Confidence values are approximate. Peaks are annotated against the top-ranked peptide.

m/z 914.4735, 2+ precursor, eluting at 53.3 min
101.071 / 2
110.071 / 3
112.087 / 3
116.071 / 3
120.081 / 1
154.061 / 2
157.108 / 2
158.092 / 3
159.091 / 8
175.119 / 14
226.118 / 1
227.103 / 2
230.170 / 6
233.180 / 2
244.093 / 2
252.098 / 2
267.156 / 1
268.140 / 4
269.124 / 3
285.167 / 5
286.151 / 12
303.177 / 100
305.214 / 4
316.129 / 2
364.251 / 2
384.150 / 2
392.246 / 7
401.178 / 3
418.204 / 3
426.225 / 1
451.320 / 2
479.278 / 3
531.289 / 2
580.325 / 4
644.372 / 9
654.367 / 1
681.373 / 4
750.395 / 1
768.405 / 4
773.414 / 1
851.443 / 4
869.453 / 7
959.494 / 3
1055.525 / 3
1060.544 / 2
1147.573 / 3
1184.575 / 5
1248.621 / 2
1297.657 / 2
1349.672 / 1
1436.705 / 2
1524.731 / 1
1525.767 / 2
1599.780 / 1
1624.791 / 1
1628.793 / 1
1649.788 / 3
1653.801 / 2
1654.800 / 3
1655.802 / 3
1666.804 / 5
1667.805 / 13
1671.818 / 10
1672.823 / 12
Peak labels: 175.119 y1, 303.177 y2, 418.204 y3, 531.289 y4, 644.372 y5, 773.414 y6, 959.494 y7, 1060.544 y8, 1147.573 y9, 1248.621 y10, 1349.672 y11, 1436.705 y12, 392.246 b1, 479.278 b2, 580.325 b3, 681.373 b4, 768.405 b5, 869.453 b6, 1055.525 b7, 1184.575 b8, 1297.657 b9, 1525.767 b11, 157.108 y1-H2O, 158.092 y1-NH3, 285.167 y2-H2O, 286.151 y2-NH3, 401.178 y3-NH3, 750.395 b5-H2O, 851.443 b6-H2O, 364.251 a1, 244.093 internal-DQ, 316.129 internal-WE, 101.071 imm(Q), 112.087 imm(R-NH3), 159.091 imm(W), 305.214 intact tag
Call: [TMTpro]-SSTTSTWELLDQR
Confidence: 99%
Modified residues: a TMTpro tag on the N-terminus | Calculated mass: 1826.9335 Da | Precursor mass error: -0.6 ppm | Share of listed intensity explained: 72% | Bonds covered: 12 of 12 | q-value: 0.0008 | From protein: Probable cysteine--tRNA ligase, mitochondrial (CARS2, Q9HA77) | Neutral mass: 1826.932 Da

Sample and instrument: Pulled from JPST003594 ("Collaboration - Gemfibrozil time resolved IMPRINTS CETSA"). Sample organism: Homo sapiens. Sample conditions: strain: PC3; fraction: 7. The proteins had been digested by trypsin. Peptides were fragmented with HCD and the spectra were recorded on Q Exactive.